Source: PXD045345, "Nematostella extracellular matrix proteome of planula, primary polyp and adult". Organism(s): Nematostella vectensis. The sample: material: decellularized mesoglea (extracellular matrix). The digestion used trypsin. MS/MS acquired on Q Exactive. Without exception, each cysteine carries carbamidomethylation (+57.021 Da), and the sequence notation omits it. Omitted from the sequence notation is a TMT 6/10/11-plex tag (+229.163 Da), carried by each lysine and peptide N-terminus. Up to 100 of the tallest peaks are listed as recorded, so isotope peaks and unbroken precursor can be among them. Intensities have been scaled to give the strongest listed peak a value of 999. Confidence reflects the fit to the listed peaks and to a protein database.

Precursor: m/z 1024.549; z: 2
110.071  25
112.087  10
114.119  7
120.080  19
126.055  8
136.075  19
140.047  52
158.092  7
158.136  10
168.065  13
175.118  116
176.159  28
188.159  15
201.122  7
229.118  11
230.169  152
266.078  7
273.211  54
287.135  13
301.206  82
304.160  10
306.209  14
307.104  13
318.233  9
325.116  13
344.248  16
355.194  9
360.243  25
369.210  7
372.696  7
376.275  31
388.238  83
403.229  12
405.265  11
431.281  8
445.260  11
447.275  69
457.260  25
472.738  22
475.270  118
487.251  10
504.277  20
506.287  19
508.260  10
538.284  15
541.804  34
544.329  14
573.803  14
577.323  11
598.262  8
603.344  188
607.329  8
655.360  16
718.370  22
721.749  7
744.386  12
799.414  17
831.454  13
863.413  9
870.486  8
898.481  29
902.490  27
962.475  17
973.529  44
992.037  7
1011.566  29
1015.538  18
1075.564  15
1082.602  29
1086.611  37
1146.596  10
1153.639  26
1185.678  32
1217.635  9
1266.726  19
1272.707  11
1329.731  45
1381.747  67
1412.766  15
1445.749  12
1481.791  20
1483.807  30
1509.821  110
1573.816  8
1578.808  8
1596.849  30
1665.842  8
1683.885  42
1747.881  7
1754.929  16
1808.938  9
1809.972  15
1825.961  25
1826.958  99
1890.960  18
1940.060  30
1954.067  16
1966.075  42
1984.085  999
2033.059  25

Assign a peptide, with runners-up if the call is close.
ASSPM[+15.9949]GSVIAAIDVTVER
Reliability: 99%

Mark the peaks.
175.118 [y1], 304.160 [y2], 403.229 [y3], 504.277 [y4], 603.344 [y5], 718.370 [y6], 831.454 [y7], 902.490 [y8], 973.529 [y9], 1086.611 [y10], 1185.678 [y11], 1272.707 [y12], 1329.731 [y13], 1573.816 [y15], 1747.881 [y17], 301.206 [b1], 388.238 [b2], 475.270 [b3], 863.413 [b7], 962.475 [b8], 1075.564 [b9], 1146.596 [b10], 1217.635 [b11], 1445.749 [b13], 158.092 [y1-NH3], 287.135 [y2-NH3], 487.251 [y4-NH3], 1412.766 [y14-CH4SO], 1509.821 [y15-CH4SO], 1596.849 [y16-CH4SO], 1683.885 [y17-CH4SO], 457.260 [b3-H2O], 655.360 [b5-CH4SO], 799.414 [b7-CH4SO], 898.481 [b8-CH4SO], 1011.566 [b9-CH4SO], 1082.602 [b10-CH4SO], 1153.639 [b11-CH4SO], 1266.726 [b12-CH4SO], 1381.747 [b13-CH4SO], 1809.972 [b17-CH4SO], 273.211 [a1], 360.243 [a2], 447.275 [a3], 1015.538 [parent-H2O++], 112.087 [immonium R-NH3], 230.169 [cleaved tag]

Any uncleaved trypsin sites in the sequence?
None.

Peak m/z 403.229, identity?
It is y3 at m/z 403.229: the last 3 residues (VER), charge 1+.